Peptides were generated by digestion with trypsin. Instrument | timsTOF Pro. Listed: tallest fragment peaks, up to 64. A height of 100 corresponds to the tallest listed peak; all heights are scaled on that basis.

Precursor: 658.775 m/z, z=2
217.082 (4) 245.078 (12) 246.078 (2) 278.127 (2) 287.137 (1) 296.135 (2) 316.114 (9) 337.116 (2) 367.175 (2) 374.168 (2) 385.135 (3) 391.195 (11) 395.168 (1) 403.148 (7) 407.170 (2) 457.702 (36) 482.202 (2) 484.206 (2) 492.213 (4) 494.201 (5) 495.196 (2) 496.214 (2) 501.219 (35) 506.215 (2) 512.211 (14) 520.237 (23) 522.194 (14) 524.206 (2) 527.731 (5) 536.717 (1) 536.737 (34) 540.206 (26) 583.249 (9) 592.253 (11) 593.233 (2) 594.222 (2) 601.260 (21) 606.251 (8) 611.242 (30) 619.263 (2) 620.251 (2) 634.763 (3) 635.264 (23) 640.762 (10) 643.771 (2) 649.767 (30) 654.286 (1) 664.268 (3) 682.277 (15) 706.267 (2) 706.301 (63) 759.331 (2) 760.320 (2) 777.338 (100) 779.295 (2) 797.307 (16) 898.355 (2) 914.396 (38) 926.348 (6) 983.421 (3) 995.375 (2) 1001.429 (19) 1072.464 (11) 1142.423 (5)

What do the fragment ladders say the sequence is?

Since the precursor at m/z 658.775 has charge 2+, its neutral mass is 1315.535 Da.

y ions in order from the C-terminus, measured from water plus a proton (19.018):
y? 391.195: +372.177 = possibly W + W
y? 520.237: +129.042 = E
y? 635.264: +115.027 = D
y? 706.301: +71.037 = A
y? 777.338: +71.037 = A
y? 914.396: +137.058 = H
y? 1001.429: +87.033 = S
y? 1072.464: +71.035 = A
Step from the final y ion to the whole peptide (MH+): 244.08 = a gap, perhaps D + E, or M(+15.99) + P

From a start of one proton (1.007), the b ions read from the N-terminal end:
b2 245.078: +244.071 = a gap, perhaps D + E, or M(+15.99) + P
b3 316.114: +71.036 = A
b4 403.148: +87.034 = S
b5 540.206: +137.058 = H
b6 611.242: +71.036 = A
b7 682.277: +71.035 = A
b8 797.307: +115.030 = D
b9 926.348: +129.041 = E
b11 1142.423: +216.075 = a gap, perhaps D + T, or E + S
Gap between the last b ion and the whole peptide (MH+, less water): 156.11 = R

Combined: [244.071]ASHAADE[216.075]R. These steps give only the mass of each gap.

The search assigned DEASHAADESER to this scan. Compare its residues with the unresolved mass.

The gap of 244.071 is DE, calculated 244.070.
The gap of 216.075 is SE, calculated 216.075.
The whole peptide comes to 1315.528 Da, against 1315.535 measured.

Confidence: 99%
Identified fragments: 217.082 -> a2, 245.078 -> b2, 278.127 -> int ASH-H2O, 287.137 -> y2-NH3, 296.135 -> int ASH, 316.114 -> b3, 367.175 -> int ASHA, 374.168 -> y3-NH3, 385.135 -> b4-H2O, 391.195 -> y3, 395.168 -> int HAAD, 403.148 -> b4, 457.702 -> y8++, 492.213 -> y9-H2O++, 501.219 -> y9++, 512.211 -> a5, 520.237 -> y4, 522.194 -> b5-H2O, 527.731 -> y10-H2O++, 536.737 -> y10++, 540.206 -> b5, 583.249 -> a6, 592.253 -> y11-H2O++, 593.233 -> b6-H2O, 601.260 -> y11++, 611.242 -> b6, 635.264 -> y5, 649.767 -> precursor-H2O++, 654.286 -> a7, 664.268 -> b7-H2O, 682.277 -> b7, 706.301 -> y6, 759.331 -> y7-H2O, 777.338 -> y7, 779.295 -> b8-H2O, 797.307 -> b8, 898.355 -> a9, 914.396 -> y8, 926.348 -> b9, 983.421 -> y9-H2O, 995.375 -> b10-H2O, 1001.429 -> y9, 1072.464 -> y10, 1142.423 -> b11